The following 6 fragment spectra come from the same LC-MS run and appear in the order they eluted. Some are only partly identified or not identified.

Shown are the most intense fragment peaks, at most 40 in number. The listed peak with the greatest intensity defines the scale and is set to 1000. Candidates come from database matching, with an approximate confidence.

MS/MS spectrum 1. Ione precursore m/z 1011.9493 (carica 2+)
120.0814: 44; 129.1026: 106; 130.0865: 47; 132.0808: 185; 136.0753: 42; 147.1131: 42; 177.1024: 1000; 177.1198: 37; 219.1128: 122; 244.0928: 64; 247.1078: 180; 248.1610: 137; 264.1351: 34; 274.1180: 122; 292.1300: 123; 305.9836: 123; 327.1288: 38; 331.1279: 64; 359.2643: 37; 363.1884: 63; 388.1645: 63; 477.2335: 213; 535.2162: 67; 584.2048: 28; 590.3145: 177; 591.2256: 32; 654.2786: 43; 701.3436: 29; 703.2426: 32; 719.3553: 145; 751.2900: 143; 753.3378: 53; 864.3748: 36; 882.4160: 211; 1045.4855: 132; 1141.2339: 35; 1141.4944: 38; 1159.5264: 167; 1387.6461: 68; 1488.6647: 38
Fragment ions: 147.1131 [y1+ +K], 248.1610 [y2+ +T], 363.1884 [y3+ +D], 477.2335 [y4+ +N], 590.3145 [y5+ +I], 719.3553 [y6+ +E], 882.4160 [y7+ +Y], 1045.4855 [y8+ +Y], 1159.5264 [y9+ +N], 1387.6461 [y11+ +DL], 292.1300 [b2+ +(+57.02)-FS], 535.2162 [b4+ +NE], 751.2900 [b6+ +TD], 864.3748 [b7+ +L], 129.1026 [y1-H2O+], 130.0865 [y1-NH3+], 701.3436 [y6-H2O+], 274.1180 [b2-H2O+], 388.1645 [b3-H2O+], 177.1024 [a1+], 264.1351 [a2+], 244.0928 [NE internal], 331.1279 [SNE internal], 120.0814 [imm F], 136.0753 [imm Y]
Peptide: (+57.02)-FSNETDLNYYEINDTK (confidence 70%)

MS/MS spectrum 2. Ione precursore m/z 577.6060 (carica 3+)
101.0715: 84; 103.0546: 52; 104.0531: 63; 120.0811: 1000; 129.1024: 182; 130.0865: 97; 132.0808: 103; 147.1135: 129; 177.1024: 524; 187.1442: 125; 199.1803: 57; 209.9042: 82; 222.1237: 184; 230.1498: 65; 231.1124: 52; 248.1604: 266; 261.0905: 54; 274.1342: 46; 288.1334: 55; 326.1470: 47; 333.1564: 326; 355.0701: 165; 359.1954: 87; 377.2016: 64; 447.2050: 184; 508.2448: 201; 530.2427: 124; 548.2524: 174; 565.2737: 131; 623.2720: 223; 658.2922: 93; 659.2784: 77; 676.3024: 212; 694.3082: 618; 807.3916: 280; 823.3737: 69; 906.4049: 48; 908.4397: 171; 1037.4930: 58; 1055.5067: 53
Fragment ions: 147.1135 [y1+ +K], 248.1604 [y2+ +T], 377.2016 [y3+ +E], 508.2448 [y4+ +M], 623.2720 [y5+ +D], 694.3082 [y6+ +A], 807.3916 [y7+ +I], 908.4397 [y8+ +T], 1055.5067 [y9+ +F], 333.1564 [b2+ +(+57.02)-FQ], 447.2050 [b3+ +N], 548.2524 [b4+ +T], 676.3024 [b5+ +Q], 823.3737 [b6+ +F], 1037.4930 [b8+ +TI], 129.1024 [y1-H2O+], 130.0865 [y1-NH3+], 230.1498 [y2-H2O+], 359.1954 [y3-H2O+], 530.2427 [b4-H2O+], 658.2922 [b5-H2O+], 659.2784 [b5-NH3+], 906.4049 [b7-H2O+], 177.1024 [a1+], 261.0905 [ME internal], 101.0715 [imm Q], 104.0531 [imm M], 120.0811 [imm F]
Peptide: (+57.02)-FQNTQFTIADMETK (confidence 70%)

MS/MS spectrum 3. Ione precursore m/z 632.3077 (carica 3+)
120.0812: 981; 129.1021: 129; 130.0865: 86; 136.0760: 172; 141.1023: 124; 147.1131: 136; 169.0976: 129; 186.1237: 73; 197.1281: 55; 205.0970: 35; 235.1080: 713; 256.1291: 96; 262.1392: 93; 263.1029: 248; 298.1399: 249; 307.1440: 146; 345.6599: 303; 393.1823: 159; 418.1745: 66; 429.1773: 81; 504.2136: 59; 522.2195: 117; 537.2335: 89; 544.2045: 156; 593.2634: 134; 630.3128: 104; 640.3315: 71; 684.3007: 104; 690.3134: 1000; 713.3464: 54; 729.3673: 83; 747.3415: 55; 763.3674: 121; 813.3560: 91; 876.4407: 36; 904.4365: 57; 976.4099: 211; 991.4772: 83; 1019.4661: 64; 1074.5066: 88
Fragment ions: 147.1131 [y1+ +K], 262.1392 [y2+ +D], 393.1823 [y3+ +M], 522.2195 [y4+ +E], 593.2634 [y5+ +A], 690.3134 [y6+ +P], 345.6599 [y6++], 904.4365 [y8+ +TL], 1019.4661 [y9+ +D], 263.1029 [b2+ +DF], 763.3674 [b6+], 876.4407 [b7+ +L], 991.4772 [b8+ +D], 129.1021 [y1-H2O+], 130.0865 [y1-NH3+], 504.2136 [y4-H2O+], 1074.5066 [b9-H2O+], 235.1080 [a2+], 141.1023 [PA-CO internal], 169.0976 [PA internal], 298.1399 [PAE internal], 429.1773 [PAEM internal], 544.2045 [PAEMD internal], 120.0812 [imm F]
Peptide: DFVSK(+57.02)ELDTLPAEMDK (confidence 55%); else DFVSKE(+57.02)LDTLPAEMDK (confidence 15%)
Localization is not certain.

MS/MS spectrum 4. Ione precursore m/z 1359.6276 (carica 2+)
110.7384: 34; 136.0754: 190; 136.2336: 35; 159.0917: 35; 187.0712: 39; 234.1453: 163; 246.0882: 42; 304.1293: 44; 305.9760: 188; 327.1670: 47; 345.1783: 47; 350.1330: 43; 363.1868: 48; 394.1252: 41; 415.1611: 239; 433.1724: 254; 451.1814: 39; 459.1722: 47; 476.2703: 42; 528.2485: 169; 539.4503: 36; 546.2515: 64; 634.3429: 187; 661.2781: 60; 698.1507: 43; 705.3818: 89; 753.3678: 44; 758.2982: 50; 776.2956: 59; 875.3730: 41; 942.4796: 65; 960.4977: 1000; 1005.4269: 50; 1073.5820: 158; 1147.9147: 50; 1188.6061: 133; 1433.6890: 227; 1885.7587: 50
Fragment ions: 234.1453 [y2+ +SK], 363.1868 [y3+ +E], 476.2703 [y4+ +L], 634.3429 [y6+ +SA], 705.3818 [y7+ +A], 960.4977 [y10+ +PSA], 1073.5820 [y11+ +I], 1188.6061 [y12+ +D], 1433.6890 [y14+ +NM], 187.0712 [b2+ +EG], 350.1330 [b3+ +Y], 451.1814 [b4+ +T], 345.1783 [y3-H2O+], 942.4796 [y10-H2O+], 433.1724 [b4-H2O+], 546.2515 [b5-H2O+], 661.2781 [b6-H2O+], 875.3730 [b8-H2O+], 246.0882 [NM internal], 327.1670 [PSAA internal], 459.1722 [DDVE internal], 136.0754 [imm Y]
Peptide: EGYTIDDVEYVNMDIPSAASALESK at M+1 (confidence 99%)

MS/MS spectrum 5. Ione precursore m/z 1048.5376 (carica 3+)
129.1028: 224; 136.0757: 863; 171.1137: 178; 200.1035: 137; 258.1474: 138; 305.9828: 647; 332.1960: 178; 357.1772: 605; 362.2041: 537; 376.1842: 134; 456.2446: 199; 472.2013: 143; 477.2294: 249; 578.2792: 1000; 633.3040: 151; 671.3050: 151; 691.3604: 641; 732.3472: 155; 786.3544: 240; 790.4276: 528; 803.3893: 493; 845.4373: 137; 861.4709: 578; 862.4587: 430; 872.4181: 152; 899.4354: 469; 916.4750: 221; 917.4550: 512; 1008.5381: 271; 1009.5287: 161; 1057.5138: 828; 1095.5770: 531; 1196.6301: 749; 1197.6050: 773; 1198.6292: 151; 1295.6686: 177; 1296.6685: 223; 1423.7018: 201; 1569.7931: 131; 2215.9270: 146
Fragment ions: 362.2041 [y3+ +SQK], 477.2294 [y4+ +D], 578.2792 [y5+ +T], 691.3604 [y6+ +I], 790.4276 [y7+ +V], 861.4709 [y8+ +A], 1008.5381 [y9+ +F], 1095.5770 [y10+ +S], 1196.6301 [y11+ +T], 1295.6686 [y12+ +V], 357.1772 [b3+ +INE], 456.2446 [b4+ +V], 732.3472 [b6+ +EF], 845.4373 [b7+ +I], 916.4750 [b8+ +A], 129.1028 [y1-H2O+], 258.1474 [y2-NH3+], 899.4354 [b8-NH3+], 171.1137 [AV internal], 332.1960 [FIA internal], 376.1842 [VEF internal], 472.2013 [NEVE internal], 1296.6685 [y12+ 13C]
Peptide: INEVEFIAIPTTSGTGSEVTSFAVITDSQK at M+2 (confidence 99%)

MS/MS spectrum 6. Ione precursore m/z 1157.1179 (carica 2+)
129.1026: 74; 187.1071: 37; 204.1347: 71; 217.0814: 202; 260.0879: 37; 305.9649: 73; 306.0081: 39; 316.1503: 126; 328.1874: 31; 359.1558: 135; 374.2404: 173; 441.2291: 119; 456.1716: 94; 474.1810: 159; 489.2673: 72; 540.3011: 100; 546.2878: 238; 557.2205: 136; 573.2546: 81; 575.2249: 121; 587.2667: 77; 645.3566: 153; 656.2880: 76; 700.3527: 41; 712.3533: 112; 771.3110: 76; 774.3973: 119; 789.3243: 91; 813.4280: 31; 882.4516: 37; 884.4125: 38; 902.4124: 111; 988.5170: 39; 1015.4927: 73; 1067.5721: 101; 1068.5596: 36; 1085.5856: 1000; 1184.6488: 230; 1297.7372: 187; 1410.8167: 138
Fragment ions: 204.1347 [y2+ +GK], 374.2404 [y4+ +GI], 489.2673 [y5+ +N(+0.98)], 546.2878 [y6+ +G], 645.3566 [y7+ +V], 774.3973 [y8+ +E], 1085.5856 [y11+ +PTI], 1184.6488 [y12+ +V], 1297.7372 [y13+ +L], 1410.8167 [y14+ +I], 217.0814 [b2+ +SE], 316.1503 [b3+ +V], 575.2249 [b6+ +SGD], 789.3243 [b8+ +VD], 902.4124 [b9+ +I], 1015.4927 [b10+ +I], 129.1026 [y1-H2O+], 187.1071 [y2-NH3+], 1067.5721 [y11-H2O+], 1068.5596 [y11-NH3+], 557.2205 [b6-H2O+], 656.2880 [b7-H2O+], 771.3110 [b8-H2O+], 260.0879 [SGD internal], 328.1874 [VDI internal], 359.1558 [VSGD internal], 540.3011 [PTIEV internal]
Peptide: SEVSGDVDIILVPTIEVGN(+0.98)GIGK at M+1 (confidence 90%)

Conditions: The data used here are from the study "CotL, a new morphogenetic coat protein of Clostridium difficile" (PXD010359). The sample under study is from Clostridioides difficile 630. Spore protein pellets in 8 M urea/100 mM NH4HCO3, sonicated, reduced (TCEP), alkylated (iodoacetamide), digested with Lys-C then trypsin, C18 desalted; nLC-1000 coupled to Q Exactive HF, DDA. Recorded for this sample: strain: 630; material: spores; extract: total spore proteins, urea 8 M. The sample was digested using trypsin. Instrument = Q Exactive HF; fragmentation = HCD.